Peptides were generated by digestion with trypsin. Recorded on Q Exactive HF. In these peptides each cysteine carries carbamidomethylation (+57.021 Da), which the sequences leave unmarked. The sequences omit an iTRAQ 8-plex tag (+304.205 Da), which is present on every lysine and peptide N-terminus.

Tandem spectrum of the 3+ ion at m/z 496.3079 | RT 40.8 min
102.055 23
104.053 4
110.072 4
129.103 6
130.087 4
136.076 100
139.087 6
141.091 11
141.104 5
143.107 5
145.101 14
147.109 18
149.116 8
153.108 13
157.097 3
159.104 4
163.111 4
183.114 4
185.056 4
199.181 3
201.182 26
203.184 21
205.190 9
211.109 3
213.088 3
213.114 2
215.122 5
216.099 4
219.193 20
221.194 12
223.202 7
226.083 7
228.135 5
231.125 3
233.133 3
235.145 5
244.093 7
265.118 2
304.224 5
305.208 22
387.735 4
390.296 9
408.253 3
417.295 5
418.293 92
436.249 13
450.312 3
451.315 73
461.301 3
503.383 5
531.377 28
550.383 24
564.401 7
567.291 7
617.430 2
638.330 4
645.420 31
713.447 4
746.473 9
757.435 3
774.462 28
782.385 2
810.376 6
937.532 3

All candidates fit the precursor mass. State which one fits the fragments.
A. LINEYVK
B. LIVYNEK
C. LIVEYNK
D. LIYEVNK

The answer is A. Matched ions (b and y): 8 for A, 3 for B, 3 for C and 3 for D.

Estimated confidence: high
Marked peaks:
m/z 102.055: immonium E
m/z 136.076: immonium Y
m/z 216.099: int NE-CO
m/z 226.083: int NE-H2O
m/z 228.135: int IN
m/z 244.093: int NE
m/z 305.208: whole tag
m/z 390.296: a1
m/z 418.293: b1
m/z 451.315: y1
m/z 503.383: a2
m/z 531.377: b2
m/z 550.383: y2
m/z 617.430: a3
m/z 645.420: b3
m/z 713.447: y3
m/z 757.435: b4-NH3
m/z 774.462: b4
m/z 937.532: b5